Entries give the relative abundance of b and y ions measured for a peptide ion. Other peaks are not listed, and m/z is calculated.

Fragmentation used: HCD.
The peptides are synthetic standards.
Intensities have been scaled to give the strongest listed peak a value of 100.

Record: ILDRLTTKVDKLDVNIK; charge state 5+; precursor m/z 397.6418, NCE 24
  147.113:48.2 [y_1]
  227.175:24.2 [b_2]
  237.158:3.6 [y_4++]
  249.655:2.2 [b_4++]
  260.197:17.6 [y_2]
  294.671:2.5 [y_5++]
  314.531:2.3 [b_8+++]
  342.202:3.7 [b_3]
  348.541:12.6 [y_9+++]
  351.213:24.8 [y_6++]
  374.240:32.9 [y_3]
  385.896:5.6 [b_10+++]
  391.240:29.9 [y_10+++]
  407.245:4.5 [b_7++]
  415.261:27.6 [y_7++]
  424.922:16.1 [y_11+++]
  428.594:30.1 [b_11+++]
  458.605:11.3 [y_12+++]
  472.774:46.7 [y_8++]
  473.308:47.8 [y_4]
  496.299:5.2 [y_13+++]
  498.303:7.9 [b_4]
  504.631:12.8 [b_13+++]
  522.308:100.0 [y_9++]
  537.654:3.0 [b_14+++]
  548.333:6.6 [y_14+++]
  575.668:17.6 [b_15+++]
  578.340:2.8 [b_10++]
  586.356:49.9 [y_10++]
  586.676:43.9 [y_15+++]
  588.335:61.4 [y_5]
  636.880:13.5 [y_11++]
  642.388:7.9 [b_11++]
  698.930:4.9 [b_12++]
  701.419:20.8 [y_6]
  805.977:2.5 [b_14++]
  813.483:3.5 [b_7]
  829.514:3.8 [y_7]
  944.541:2.3 [y_8]

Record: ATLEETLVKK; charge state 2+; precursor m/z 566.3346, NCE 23
  147.113:15.9 [y_1]
  173.092:27.9 [b_2]
  275.208:18.9 [y_2]
  286.176:2.5 [b_3]
  359.229:0.5 [y_6++]
  374.276:7.4 [y_3]
  415.219:9.0 [b_4]
  423.750:3.4 [y_7++]
  480.292:100.0 [y_8++]
  487.360:5.2 [y_4]
  530.816:47.7 [y_9++]
  544.261:2.7 [b_5]
  588.408:19.3 [y_5]
  645.309:2.9 [b_6]
  717.451:32.0 [y_6]
  758.393:4.9 [b_7]
  846.493:51.8 [y_7]
  857.461:6.7 [b_8]
  959.577:44.7 [y_8]
  985.556:0.9 [b_9]
  1060.625:2.0 [y_9]

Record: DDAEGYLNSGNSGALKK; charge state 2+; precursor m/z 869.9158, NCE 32
  147.113:18.2 [y_1]
  231.061:47.7 [b_2]
  275.208:26.8 [y_2]
  302.098:46.9 [b_3]
  488.162:29.1 [b_5]
  603.382:14.9 [y_6]
  651.226:24.1 [b_6]
  654.849:22.3 [y_13++]
  754.889:21.6 [y_15++]
  774.447:29.4 [y_8]
  861.479:63.6 [y_9]
  975.522:100.0 [y_10]
  1088.606:86.5 [y_11]
  1251.669:22.5 [y_12]
  1308.691:59.4 [y_13]

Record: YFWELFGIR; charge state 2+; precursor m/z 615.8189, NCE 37
  175.119:17.1 [y_1]
  288.203:2.6 [y_2]
  311.139:9.6 [b_2]
  345.224:12.1 [y_3]
  492.293:24.3 [y_4]
  497.218:2.3 [b_3]
  605.377:49.3 [y_5]
  626.261:1.8 [b_4]
  734.420:55.1 [y_6]
  920.499:100.0 [y_7]
  1067.567:16.7 [y_8]

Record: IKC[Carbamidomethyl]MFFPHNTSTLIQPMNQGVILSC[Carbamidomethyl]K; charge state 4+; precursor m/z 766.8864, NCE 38
  147.113:46.9 [y_1]
  242.186:40.2 [b_2]
  307.143:68.9 [y_2]
  394.175:100.0 [y_3]
  402.217:16.5 [b_3]
  507.260:81.2 [y_4]
  533.257:12.5 [b_4]
  620.344:58.1 [y_5]
  623.818:17.6 [y_11++]
  638.802:15.0 [b_10++]
  680.326:14.0 [b_5]
  682.318:13.7 [b_11++]
  719.412:10.6 [y_6]
  732.842:28.5 [b_12++]
  776.433:52.6 [y_7]
  789.384:40.7 [b_13++]
  827.394:25.6 [b_6]
  845.926:10.9 [b_14++]
  888.443:12.4 [y_23+++]
  904.492:13.8 [y_8]
  1018.535:33.0 [y_9]
  1061.506:9.7 [b_8]
  1246.628:27.7 [y_11]

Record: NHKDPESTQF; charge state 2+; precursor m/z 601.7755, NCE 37
  166.086:42.9 [y_1]
  252.109:100.0 [b_2]
  294.145:11.8 [y_2]
  361.167:13.5 [b_6++]
  380.204:16.6 [b_3]
  395.193:4.5 [y_3]
  404.683:7.6 [b_7++]
  455.207:14.1 [b_8++]
  495.231:70.4 [b_4]
  592.284:4.0 [b_5]
  708.320:6.9 [y_6]
  721.326:25.2 [b_6]
  808.358:12.4 [b_7]
  909.406:12.7 [b_8]
  951.442:9.5 [y_8]

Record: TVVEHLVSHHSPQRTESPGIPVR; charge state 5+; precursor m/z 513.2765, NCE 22
  175.119:1.8 [y_1]
  186.124:33.8 [y_3++]
  201.123:24.7 [b_2]
  274.187:2.5 [y_2]
  283.650:0.7 [b_5++]
  300.192:0.7 [b_3]
  319.703:1.6 [y_6++]
  340.192:0.9 [b_6++]
  371.240:70.4 [y_3]
  380.537:0.8 [b_10+++]
  409.547:4.7 [b_11+++]
  446.249:1.4 [y_12+++]
  475.260:1.1 [y_13+++]
  484.324:0.7 [y_4]
  520.946:3.2 [y_14+++]
  541.346:1.7 [y_5]
  566.293:1.5 [b_5]
  566.633:0.8 [y_15+++]
  570.301:0.9 [b_15+++]
  570.301:0.9 [b_10++]
  595.643:4.3 [y_16+++]
  613.315:0.5 [b_16+++]
  613.817:2.1 [b_11++]
  628.666:4.6 [y_17+++]
  638.398:0.7 [y_6]
  642.326:4.5 [b_17+++]
  666.361:4.0 [y_18+++]
  668.870:10.6 [y_12++]
  693.684:100.0 [b_19+++]
  712.047:2.6 [y_19+++]
  712.386:6.7 [y_13++]
  731.378:14.8 [b_20+++]
  1040.022:2.9 [b_19++]

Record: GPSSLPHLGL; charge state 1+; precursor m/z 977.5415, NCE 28
  155.081:0.7 [b_2]
  302.207:0.9 [y_3]
  439.266:5.6 [y_4]
  442.230:3.2 [b_5]
  536.319:100.0 [y_5]
  539.282:0.8 [b_6]
  649.403:4.5 [y_6]
  676.341:13.6 [b_7]
  736.435:5.1 [y_7]
  789.425:45.8 [b_8]
  823.467:2.7 [y_8]
  846.447:10.0 [b_9]
  920.520:1.7 [y_9]

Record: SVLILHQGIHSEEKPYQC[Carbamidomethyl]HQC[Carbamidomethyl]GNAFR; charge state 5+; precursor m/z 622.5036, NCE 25
  175.119:5.6 [y_1]
  187.108:100.0 [b_2]
  300.192:58.3 [b_3]
  322.187:3.2 [y_2]
  362.663:1.4 [y_6++]
  393.224:3.5 [y_3]
  413.276:16.2 [b_4]
  424.753:0.9 [b_8++]
  426.693:13.2 [y_7++]
  495.222:2.6 [y_8++]
  507.267:2.8 [y_4]
  513.219:12.5 [y_12+++]
  526.360:2.9 [b_5]
  549.825:3.2 [b_10++]
  555.917:1.8 [y_13+++]
  564.289:10.1 [y_5]
  575.237:2.7 [y_9++]
  598.931:4.6 [y_14+++]
  639.267:2.2 [y_10++]
  641.946:0.9 [y_15+++]
  663.419:1.8 [b_6]
  670.956:9.9 [y_16+++]
  716.643:7.1 [y_17+++]
  722.383:2.1 [b_13++]
  724.320:8.7 [y_6]
  753.044:5.9 [b_19+++]
  754.337:1.5 [y_18+++]
  769.325:14.0 [y_12++]
  773.344:5.3 [y_19+++]
  786.431:2.0 [b_14++]
  816.031:8.5 [y_20+++]
  833.372:1.1 [y_13++]
  848.499:1.5 [b_8]
  852.378:2.3 [y_7]
  861.717:9.6 [y_21+++]
  897.894:1.2 [y_14++]
  899.412:8.8 [y_22+++]
  961.583:1.4 [b_9]
  1005.931:2.0 [y_16++]
  1074.460:3.2 [y_17++]

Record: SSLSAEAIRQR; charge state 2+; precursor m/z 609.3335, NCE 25
  175.071:13.0 [b_2]
  175.119:100.0 [y_1]
  288.155:16.8 [b_3]
  303.178:33.3 [y_2]
  322.204:84.4 [y_5++]
  375.187:20.4 [b_4]
  459.279:19.4 [y_3]
  465.759:24.1 [y_8++]
  522.301:47.3 [y_9++]
  575.267:23.3 [b_6]
  643.400:43.9 [y_5]
  646.304:20.3 [b_7]
  772.442:19.1 [y_6]
  915.489:50.6 [b_9]
  930.512:32.0 [y_8]
  1043.548:67.9 [b_10]